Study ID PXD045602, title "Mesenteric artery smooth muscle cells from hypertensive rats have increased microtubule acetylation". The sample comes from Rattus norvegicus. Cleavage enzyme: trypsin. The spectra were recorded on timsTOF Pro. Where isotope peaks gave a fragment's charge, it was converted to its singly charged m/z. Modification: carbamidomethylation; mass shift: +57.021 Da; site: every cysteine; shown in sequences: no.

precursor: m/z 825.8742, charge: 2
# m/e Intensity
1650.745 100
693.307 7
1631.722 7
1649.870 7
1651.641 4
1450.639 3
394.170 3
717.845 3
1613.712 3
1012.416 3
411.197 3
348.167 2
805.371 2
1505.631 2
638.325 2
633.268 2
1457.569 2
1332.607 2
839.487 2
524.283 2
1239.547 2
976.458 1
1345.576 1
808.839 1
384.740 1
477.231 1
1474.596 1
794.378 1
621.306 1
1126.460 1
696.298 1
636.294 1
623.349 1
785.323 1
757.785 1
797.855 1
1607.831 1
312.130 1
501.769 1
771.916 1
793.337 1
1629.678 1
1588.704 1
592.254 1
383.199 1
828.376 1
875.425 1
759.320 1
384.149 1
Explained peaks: no ion series assigned
Putative IDs: unidentified
Neutral mass: 1649.734 Da